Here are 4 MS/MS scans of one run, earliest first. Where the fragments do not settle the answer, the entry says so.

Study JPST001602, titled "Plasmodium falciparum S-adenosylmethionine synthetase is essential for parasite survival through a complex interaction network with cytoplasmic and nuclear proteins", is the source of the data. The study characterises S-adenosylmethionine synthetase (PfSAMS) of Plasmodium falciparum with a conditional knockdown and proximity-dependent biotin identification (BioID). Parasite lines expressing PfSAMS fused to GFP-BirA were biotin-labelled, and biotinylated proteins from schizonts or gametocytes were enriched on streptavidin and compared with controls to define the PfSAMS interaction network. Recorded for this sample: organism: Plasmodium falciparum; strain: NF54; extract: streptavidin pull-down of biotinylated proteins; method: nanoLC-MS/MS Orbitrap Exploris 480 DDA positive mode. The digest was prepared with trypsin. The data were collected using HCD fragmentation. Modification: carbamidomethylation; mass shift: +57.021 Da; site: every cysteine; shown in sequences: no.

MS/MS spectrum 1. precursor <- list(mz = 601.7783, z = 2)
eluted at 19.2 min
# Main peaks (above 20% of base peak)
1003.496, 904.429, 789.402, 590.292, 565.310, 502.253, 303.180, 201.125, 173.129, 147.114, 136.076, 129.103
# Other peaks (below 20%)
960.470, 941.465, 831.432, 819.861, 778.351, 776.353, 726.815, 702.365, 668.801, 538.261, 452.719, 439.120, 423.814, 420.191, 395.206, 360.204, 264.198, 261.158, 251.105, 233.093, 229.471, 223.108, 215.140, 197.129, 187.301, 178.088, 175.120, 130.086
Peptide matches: no reliable match
Measured neutral mass: 1201.542 Da
Seems to contain ions of: SIVDSHVQYR (2+, m/z 602.31): y1 175.120, b2 201.125, b5 502.253, y4 565.310, y5 702.365, y6 789.402, y7 904.429, y8 1003.496

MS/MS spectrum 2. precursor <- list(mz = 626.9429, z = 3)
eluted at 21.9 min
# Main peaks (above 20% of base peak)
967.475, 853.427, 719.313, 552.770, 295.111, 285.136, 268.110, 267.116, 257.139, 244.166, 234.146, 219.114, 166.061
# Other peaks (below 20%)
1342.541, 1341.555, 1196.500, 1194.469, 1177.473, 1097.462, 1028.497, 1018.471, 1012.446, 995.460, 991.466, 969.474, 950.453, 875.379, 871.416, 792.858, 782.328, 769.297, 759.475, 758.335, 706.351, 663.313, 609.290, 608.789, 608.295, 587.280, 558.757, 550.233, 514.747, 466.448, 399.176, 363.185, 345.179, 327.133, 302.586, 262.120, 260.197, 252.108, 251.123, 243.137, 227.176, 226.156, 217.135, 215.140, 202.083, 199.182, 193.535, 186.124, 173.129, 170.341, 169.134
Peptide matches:
#1 YMFPDNVHSNNSGGDPK (prob. 0.90)
Measured neutral mass: 1877.807 Da
Peak labels:
mz,ion
202.083,SGG internal
226.156,y2-H2O
244.166,y2
267.116,a2
295.111,b2
327.133,PDN internal
792.858,y15²⁺
875.379,y9
1012.446,y10

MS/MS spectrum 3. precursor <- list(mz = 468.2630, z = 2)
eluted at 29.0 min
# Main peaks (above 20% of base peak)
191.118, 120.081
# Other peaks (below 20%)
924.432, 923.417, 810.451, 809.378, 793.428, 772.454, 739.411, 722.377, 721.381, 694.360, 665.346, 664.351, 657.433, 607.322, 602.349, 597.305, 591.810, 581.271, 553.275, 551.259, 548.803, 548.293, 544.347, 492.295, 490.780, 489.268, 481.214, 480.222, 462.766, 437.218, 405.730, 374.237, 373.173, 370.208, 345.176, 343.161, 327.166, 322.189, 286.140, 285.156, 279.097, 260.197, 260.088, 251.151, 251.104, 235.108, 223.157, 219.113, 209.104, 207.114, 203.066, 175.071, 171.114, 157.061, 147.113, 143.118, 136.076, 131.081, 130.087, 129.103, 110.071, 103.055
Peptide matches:
#1 YDIGLNIK (prob. 0.90)
Measured neutral mass: 934.511 Da
Peak labels:
mz,ion
129.103,y1-H2O
130.087,y1-NH3
136.076,immonium Y
147.113,y1
251.104,a2
260.197,y2
279.097,b2
374.237,y3
544.347,y5
657.433,y6
772.454,y7

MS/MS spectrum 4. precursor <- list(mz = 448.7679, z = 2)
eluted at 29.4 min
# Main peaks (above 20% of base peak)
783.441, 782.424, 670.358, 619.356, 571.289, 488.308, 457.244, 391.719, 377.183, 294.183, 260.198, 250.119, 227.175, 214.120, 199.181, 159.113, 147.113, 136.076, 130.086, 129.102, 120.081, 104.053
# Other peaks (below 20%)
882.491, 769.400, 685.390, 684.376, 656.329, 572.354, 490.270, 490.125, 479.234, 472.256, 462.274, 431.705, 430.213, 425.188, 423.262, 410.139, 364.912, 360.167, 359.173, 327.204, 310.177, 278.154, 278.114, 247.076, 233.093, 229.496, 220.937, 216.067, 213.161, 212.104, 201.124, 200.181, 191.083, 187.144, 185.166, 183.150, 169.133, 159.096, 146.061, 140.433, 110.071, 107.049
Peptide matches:
#1 ILVNYFK (prob. 0.98)
Measured neutral mass: 895.521 Da
Peak labels:
mz,ion
120.081,immonium F
129.102,y1-H2O
130.086,y1-NH3
136.076,immonium Y
147.113,y1
185.166,LV-CO internal
199.181,a2
213.161,LV internal
214.120,VN internal
227.175,b2
250.119,NY-CO internal
278.114,NY internal
294.183,y2
327.204,LVN internal
377.183,VNY internal
423.262,b4-NH3
457.244,y3
490.270,LVNY internal
571.289,y4
670.358,y5
783.441,y6